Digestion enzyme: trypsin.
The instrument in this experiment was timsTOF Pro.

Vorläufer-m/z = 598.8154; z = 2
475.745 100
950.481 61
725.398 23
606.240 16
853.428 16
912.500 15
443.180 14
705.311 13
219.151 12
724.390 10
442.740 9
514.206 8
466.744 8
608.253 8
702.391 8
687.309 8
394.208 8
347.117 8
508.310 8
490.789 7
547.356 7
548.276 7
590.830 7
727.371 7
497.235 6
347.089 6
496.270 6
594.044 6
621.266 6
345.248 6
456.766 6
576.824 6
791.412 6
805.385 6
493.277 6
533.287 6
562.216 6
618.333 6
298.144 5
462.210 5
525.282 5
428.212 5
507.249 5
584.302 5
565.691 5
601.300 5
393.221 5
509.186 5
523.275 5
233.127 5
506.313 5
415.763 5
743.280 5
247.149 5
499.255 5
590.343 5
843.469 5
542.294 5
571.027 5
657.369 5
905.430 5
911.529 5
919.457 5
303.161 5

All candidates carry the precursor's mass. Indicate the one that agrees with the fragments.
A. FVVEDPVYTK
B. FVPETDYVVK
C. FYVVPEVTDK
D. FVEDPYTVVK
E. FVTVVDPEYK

Candidate B.

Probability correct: 0.99
Labelled peaks:
y8^2+: 475.745
y8: 950.481
PETDY internal: 606.240
y7: 853.428
PETDYV internal: 705.311
a2: 219.151
y6: 724.390
y8-H2O^2+: 466.744
y4: 508.310
y3: 345.248
y9^2+: 525.282
ETDY internal: 509.186